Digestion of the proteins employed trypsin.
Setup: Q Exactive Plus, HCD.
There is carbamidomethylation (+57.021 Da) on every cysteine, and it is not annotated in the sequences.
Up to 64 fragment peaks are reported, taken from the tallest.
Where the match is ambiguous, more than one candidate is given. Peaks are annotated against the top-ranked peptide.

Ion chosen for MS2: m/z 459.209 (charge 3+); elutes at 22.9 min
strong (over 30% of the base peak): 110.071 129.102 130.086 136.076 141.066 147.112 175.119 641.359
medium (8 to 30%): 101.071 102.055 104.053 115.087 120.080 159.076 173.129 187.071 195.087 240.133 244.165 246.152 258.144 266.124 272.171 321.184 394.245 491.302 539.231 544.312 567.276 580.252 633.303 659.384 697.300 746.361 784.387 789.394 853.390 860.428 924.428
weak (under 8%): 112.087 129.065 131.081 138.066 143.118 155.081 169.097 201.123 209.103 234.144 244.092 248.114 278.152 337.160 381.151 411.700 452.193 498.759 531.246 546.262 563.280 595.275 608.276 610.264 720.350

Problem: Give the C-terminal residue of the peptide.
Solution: K = lysine.

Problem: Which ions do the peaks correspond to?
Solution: 147.112: y1 +K; 278.152: y2 +M; 539.231: y4 +NM[Oxidation]; 610.264: y5 +A; 697.300: y6 +S; 853.390: y8 +GV; 924.428: y9 +A; 531.246: y10^2+ +H; 595.275: y12^2+ +AG; 187.071: b2 +AD; 452.193: b5 +AGH; 580.252: b7 +AG; 129.102: y1-18; 130.086: y1-17; 633.303: y6-64; 789.394: y8-64; 860.428: y9-64; 563.280: y12-64^2+; 159.076: a2; 240.133: internal VSA-18; 244.092: internal DAG; 258.144: internal VSA; 266.124: internal AGH; 337.160: internal AGHA; 381.151: internal DAGH; 104.053: Imm-M; 110.071: Imm-H

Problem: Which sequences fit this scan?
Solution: ADAGHAGVSANM[Oxidation]MK
Confidence: 90%
Other candidates: ADAGHAGVSANMM[Oxidation]K (5%)

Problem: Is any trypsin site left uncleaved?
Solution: None present.

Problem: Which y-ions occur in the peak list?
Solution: y1, y2, y4, y5, y6, y8, y9, y10 and y12.

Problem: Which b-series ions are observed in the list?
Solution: b2, b5 and b7.

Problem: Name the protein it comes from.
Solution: Spindlin-1 (SPIN1, Q9Y657), residues 15 to 28.